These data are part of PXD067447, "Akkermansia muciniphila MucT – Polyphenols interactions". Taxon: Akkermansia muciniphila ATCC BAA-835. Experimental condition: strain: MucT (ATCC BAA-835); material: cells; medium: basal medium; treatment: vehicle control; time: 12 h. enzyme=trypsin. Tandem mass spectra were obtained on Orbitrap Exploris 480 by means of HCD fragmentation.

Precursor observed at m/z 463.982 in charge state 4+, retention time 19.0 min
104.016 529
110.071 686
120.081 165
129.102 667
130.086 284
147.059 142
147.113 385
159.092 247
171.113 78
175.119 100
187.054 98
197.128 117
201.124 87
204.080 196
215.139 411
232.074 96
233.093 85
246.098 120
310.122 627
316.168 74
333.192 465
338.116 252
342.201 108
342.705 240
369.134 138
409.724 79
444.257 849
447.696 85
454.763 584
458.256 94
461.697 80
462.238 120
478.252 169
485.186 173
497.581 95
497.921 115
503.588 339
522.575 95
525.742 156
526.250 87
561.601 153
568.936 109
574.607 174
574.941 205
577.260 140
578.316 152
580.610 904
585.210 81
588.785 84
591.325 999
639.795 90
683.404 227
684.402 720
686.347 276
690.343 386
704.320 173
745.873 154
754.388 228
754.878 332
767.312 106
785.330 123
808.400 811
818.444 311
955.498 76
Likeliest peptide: IGC(pam)HTDSLHKLDEWK, 0.90
Elemental formula: C81H125N23O25S
Explained intensity: 41%
Cleavages seen: 13 of 14
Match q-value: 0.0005
Assigned peaks:
* 147.113 = y1
* 333.192 = y2
* 462.238 = y3
* 577.260 = y4
* 690.343 = y5
* 818.444 = y6
* 409.724 = y6^2+
* 955.498 = y7
* 478.252 = y7^2+
* 578.316 = y9^2+
* 686.347 = y11^2+
* 754.878 = y12^2+
* 503.588 = y12^3+
* 561.601 = y13^3+
* 580.610 = y14^3+
* 171.113 = b2
* 785.330 = b7
* 129.102 = y1-H2O
* 130.086 = y1-NH3
* 316.168 = y2-NH3
* 745.873 = y12-H2O^2+
* 767.312 = b7-H2O
* 369.134 = internal GC(pam)H
* 110.071 = imm. H
* 159.092 = imm. W